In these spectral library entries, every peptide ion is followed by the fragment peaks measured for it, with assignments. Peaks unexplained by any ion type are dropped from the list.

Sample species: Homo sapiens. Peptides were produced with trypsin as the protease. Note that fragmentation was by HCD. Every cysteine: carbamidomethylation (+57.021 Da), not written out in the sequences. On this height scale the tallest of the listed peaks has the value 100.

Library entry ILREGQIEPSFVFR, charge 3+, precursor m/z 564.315
[112.088,1%] "imm(R-NH3)",
[120.081,23%] "imm(F)",
[157.098,4%] "int. PS-CO",
[167.081,2%] "int. PS-H2O",
[175.119,15%] "y1+",
[185.092,7%] "int. PS",
[199.181,9%] "a2+",
[207.114,4%] "int. SF-CO",
[215.139,2%] "int. IE-CO",
[227.176,2%] "b2+",
[235.108,1%] "int. SF",
[243.134,2%] "int. IE",
[247.145,2%] "int. FV",
[270.190,1%] "int. LR",
[305.162,5%] "y2-NH3+",
[314.151,2%] "int. PSF-H2O",
[322.188,6%] "y2+",
[332.160,5%] "int. PSF",
[383.278,4%] "b3+",
[421.256,6%] "y3+",
[431.231,3%] "int. PSFV",
[512.319,5%] "b4+",
[568.324,16%] "y4+",
[655.356,24%] "y5+",
[669.406,11%] "a6+",
[680.373,4%] "b6-NH3+",
[697.399,54%] "b6+",
[734.403,6%] "y6-H2O+",
[752.409,100%] "y6+",
[782.488,17%] "a7+",
[810.486,18%] "b7+",
[863.441,5%] "y7-H2O+",
[881.449,8%] "y7+",
[911.533,8%] "a8+",
[939.527,20%] "b8+"
Match confidence: firm, 99%